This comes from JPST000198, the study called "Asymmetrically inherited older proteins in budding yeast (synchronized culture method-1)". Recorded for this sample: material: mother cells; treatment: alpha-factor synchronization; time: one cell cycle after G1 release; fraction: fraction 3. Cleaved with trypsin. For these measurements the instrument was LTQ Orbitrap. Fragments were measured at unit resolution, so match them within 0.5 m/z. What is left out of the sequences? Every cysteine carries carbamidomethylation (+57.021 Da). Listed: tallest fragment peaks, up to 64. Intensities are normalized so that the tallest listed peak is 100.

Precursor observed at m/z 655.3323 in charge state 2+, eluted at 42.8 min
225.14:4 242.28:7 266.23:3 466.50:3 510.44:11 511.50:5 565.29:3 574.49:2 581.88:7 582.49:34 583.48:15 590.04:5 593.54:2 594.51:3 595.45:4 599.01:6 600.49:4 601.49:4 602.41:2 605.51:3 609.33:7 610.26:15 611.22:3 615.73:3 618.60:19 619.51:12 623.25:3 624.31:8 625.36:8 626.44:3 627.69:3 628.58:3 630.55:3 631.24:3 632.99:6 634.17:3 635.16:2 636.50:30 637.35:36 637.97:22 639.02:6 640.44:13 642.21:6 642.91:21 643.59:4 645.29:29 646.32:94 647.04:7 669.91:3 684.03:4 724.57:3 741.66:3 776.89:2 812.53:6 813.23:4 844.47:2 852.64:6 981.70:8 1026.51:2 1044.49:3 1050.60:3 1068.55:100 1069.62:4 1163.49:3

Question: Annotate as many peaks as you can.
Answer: 266.23 is y2; 466.50 is y4; 595.45 is y5; 724.57 is y6; 852.64 is y7; 981.70 is y8; 1068.55 is y9; 242.28 is b2; 844.47 is b7; 1044.49 is b9; 1050.60 is y9-H2O; 225.14 is b2-NH3; 1026.51 is b9-H2O; 646.32 is prec-H2O(2+); 1069.62 is y9 iso1

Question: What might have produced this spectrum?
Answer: IQSEQEEAELK(+6)
P(correct): 99%
Other contenders: nothing close

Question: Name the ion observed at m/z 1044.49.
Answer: At m/z 1044.49 the ion is b9, which denotes the first 9 residues (IQSEQEEAE), charge 1+.

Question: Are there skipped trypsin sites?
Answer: No site was missed.